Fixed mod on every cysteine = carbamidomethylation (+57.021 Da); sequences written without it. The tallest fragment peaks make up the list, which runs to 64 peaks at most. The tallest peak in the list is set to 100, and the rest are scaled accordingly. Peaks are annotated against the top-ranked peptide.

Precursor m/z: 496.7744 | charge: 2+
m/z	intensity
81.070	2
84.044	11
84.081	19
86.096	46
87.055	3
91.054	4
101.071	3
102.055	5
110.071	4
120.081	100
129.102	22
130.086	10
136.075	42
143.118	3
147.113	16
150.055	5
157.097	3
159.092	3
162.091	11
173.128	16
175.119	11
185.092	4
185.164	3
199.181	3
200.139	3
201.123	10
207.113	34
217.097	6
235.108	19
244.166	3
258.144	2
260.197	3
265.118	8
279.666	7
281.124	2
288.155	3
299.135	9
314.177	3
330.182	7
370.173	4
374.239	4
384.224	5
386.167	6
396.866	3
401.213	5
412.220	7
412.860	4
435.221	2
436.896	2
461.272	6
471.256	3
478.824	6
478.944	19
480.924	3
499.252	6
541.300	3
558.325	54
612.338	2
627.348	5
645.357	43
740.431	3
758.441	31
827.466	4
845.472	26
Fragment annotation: y1 (147.113) | y2 (260.197) | y3 (374.239) | y4 (461.272) | y5 (558.325) | y5^2 (279.666) | y6 (645.357) | y7 (758.441) | y8 (845.472) | b2 (235.108) | b4 (435.221) | y1-H2O (129.102) | y1-NH3 (130.086) | y5-NH3 (541.300) | y6-H2O (627.348) | y6-H2O^2 (314.177) | y7-H2O (740.431) | y8-H2O (827.466) | b2-H2O (217.097) | b3-H2O (330.182) | a2 (207.113) | int. SP-CO (157.097) | int. SL-CO (173.128) | int. SP (185.092) | int. SL (201.123) | int. PSN-H2O (281.124) | int. SLS (288.155) | int. PSN (299.135) | int. SPSN (386.167) | int. PSNI (412.220) | immonium K-NH3 (84.081) | immonium L/I (86.096) | immonium N (87.055) | immonium F (120.081)
Best hit: FSLSPSNIK 99%
Precursor mass error: +0.4 ppm
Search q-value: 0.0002
Neutral mass: 991.534 Da
Order not shown by the fragments: none

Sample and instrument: Species sampled: Lathyrus oleraceus. Conditions of this sample: material: chloroplast membrane fraction; extract: sucrose gradient membrane fraction, in-gel tryptic digest. Digestion of the proteins employed trypsin. Recorded on Orbitrap Eclipse.